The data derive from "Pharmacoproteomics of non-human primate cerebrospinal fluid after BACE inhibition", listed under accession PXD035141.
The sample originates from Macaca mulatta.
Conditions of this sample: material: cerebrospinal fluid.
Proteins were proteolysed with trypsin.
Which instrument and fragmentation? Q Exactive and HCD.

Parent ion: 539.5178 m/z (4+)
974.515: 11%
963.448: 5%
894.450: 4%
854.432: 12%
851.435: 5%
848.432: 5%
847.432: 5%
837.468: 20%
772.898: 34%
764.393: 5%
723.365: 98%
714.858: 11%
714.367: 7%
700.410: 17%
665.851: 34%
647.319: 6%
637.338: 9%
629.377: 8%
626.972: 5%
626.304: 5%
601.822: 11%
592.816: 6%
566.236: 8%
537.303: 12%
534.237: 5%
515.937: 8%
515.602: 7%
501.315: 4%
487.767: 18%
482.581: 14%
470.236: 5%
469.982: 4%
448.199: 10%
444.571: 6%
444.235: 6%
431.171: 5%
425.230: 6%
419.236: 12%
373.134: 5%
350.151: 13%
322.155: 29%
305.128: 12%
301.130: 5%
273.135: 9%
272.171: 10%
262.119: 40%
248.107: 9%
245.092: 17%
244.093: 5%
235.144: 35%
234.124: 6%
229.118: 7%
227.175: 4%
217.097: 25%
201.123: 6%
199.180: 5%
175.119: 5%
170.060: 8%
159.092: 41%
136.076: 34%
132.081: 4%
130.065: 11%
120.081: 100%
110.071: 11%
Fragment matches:
110.07	imm. H
120.08	imm. F
136.08	imm. Y
159.09	imm. W
175.12	y1
201.12	internal-EV-CO
229.12	internal-EV
234.12	a2
244.09	internal-DGA
245.09	b2-NH3
262.12	b2
272.17	y2
273.14	internal-NW-CO
301.13	internal-NW
322.16	internal-WY-CO
350.15	internal-WY
373.13	internal-DGAE
419.24	y7(2+)
425.23	y11(3+)
431.17	b3-NH3
444.24	y12(3+)
444.57	y12(3+) 13C
448.20	b3
482.58	y13(3+)
487.77	y8(2+)
501.32	y4
515.60	y14(3+)
515.94	y14(3+) 13C
537.30	y9(2+)
592.82	y10-H2O(2+)
601.82	y10(2+)
629.38	y5
637.34	y11(2+)
665.85	y12(2+)
700.41	y6
714.37	y13-H2O(2+)
714.86	y13-NH3(2+)
723.37	y13(2+)
764.39	y14-NH3(2+)
772.90	y14(2+)
837.47	y7
854.43	y15(2+)
First choice: FNWYVDGAEVHHAQTKPR (99%)
Modifications: none
Elemental formula: C98H139N29O27
Cleavages seen: 15 of 17
Measured neutral mass: 2154.042 Da
Peptide ends: one end was not made by the enzyme
Residues the ladder does not order: F1-N2, T15-K16